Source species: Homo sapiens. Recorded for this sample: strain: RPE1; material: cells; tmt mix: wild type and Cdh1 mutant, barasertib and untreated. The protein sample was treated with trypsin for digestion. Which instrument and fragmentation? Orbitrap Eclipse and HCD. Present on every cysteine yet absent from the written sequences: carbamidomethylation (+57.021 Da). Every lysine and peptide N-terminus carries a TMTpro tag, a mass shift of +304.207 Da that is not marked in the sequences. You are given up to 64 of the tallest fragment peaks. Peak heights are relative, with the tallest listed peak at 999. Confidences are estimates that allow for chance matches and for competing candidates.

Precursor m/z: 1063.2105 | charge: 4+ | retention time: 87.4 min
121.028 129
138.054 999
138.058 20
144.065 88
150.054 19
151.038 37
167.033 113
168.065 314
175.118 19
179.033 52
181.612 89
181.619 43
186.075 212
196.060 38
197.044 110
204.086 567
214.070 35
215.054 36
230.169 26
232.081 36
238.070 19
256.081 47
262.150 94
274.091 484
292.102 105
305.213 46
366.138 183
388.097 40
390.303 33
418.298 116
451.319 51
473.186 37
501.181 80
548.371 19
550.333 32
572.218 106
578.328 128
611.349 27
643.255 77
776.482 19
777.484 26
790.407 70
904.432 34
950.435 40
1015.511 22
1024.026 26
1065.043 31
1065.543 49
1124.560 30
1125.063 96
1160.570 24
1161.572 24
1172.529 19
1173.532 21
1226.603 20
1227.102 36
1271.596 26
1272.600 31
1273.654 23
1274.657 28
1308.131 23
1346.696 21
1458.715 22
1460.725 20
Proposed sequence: not identified